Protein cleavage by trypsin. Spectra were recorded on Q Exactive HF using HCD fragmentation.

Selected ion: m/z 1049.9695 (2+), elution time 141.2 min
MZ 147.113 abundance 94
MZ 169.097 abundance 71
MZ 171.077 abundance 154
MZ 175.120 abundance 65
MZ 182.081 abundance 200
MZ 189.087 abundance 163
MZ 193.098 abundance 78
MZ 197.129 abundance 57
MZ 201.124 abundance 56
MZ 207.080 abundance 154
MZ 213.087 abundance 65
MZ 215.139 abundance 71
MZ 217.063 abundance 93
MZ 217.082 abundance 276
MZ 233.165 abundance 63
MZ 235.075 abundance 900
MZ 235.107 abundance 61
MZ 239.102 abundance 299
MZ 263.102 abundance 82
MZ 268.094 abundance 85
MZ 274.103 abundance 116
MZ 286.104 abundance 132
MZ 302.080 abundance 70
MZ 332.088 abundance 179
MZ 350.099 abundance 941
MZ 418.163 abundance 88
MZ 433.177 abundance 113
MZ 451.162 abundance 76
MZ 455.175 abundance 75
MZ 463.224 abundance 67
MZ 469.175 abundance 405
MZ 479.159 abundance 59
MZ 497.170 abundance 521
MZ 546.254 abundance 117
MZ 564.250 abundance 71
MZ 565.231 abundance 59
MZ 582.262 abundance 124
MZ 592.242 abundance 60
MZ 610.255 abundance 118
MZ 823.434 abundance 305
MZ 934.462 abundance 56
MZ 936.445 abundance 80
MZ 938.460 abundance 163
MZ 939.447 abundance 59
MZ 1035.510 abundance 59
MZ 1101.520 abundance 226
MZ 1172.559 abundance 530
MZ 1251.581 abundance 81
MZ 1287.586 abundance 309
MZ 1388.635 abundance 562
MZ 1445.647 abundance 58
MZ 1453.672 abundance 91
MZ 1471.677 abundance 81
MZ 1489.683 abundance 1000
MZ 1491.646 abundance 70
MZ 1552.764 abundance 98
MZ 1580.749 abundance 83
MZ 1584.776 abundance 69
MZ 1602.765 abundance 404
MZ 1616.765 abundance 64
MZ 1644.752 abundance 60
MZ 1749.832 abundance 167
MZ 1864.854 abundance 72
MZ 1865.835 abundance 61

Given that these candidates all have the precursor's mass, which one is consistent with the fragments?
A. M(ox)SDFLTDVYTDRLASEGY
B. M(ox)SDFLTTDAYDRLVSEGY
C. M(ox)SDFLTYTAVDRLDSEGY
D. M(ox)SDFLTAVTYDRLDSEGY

B.

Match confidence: high
Explained peaks: 182.08 = y1, 239.10 = y2, 455.18 = y4, 823.43 = y7, 938.46 = y8, 1101.52 = y9, 1172.56 = y10, 1287.59 = y11, 1388.64 = y12, 1489.68 = y13, 1602.77 = y14, 1749.83 = y15, 1864.85 = y16, 235.08 = b2, 350.10 = b3, 497.17 = b4, 610.26 = b5, 1644.75 = b14, 1471.68 = y13-18, 171.08 = b2-64, 217.06 = b2-18, 286.10 = b3-64, 332.09 = b3-18, 479.16 = b4-18, 546.25 = b5-64, 592.24 = b5-18, 207.08 = a2, 469.18 = a4, 582.26 = a5, 1616.77 = a14, 189.09 = internal TD-28, 197.13 = internal LT-18, 215.14 = internal LT, 217.08 = internal TD, 235.11 = internal AY, 263.10 = internal DF, 274.10 = internal SEG